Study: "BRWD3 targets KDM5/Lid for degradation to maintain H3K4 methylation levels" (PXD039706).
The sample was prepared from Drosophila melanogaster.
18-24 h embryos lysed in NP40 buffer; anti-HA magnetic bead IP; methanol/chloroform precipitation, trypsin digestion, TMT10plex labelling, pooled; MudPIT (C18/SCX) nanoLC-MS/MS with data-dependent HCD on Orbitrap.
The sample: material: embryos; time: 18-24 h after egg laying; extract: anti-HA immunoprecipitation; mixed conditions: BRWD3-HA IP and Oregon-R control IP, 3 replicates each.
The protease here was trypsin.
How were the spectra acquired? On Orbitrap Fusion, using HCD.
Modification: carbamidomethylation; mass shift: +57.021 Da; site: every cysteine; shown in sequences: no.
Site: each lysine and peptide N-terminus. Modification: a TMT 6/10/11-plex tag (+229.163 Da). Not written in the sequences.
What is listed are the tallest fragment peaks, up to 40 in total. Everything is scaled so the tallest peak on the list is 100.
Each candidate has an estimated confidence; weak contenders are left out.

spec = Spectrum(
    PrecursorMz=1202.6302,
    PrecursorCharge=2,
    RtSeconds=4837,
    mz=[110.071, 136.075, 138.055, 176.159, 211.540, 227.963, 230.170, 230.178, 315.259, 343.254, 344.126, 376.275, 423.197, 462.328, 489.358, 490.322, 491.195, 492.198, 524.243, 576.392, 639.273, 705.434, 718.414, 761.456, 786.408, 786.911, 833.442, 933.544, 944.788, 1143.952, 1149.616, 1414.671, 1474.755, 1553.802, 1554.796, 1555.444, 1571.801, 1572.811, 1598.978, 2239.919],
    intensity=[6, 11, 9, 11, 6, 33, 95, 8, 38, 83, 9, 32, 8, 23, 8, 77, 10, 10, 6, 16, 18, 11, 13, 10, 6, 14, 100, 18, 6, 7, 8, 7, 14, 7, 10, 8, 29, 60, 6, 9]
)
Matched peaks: 376.275 (y1) | 489.358 (y2) | 576.392 (y3) | 705.434 (y4) | 933.544 (y6) | 1149.616 (y8) | 1474.755 (y11) | 1571.801 (y12) | 786.408 (y12(2+)) | 343.254 (b1) | 490.322 (b2) | 718.414 (b4) | 833.442 (b5) | 1553.802 (y12-H2O) | 315.259 (a1) | 462.328 (a2) | 344.126 (int(PMD)) | 423.197 (int(PPNN)) | 491.195 (int(FPMD)) | 524.243 (int(PPNNT)) | 639.273 (int(PPNNTD)) | 230.170 (intact tag) | 1554.796 (y12-H2O isotope)
Best hit: LFPMDPPNNTDVEESIK (very strong)
Mods: only the fixed ones | Molecular formula: C101[13C]8H172N22[15N]2O34S | Calculated mass: 2403.2398 Da | Cleavages seen: 11 of 16 | Neutral mass: 2403.246 Da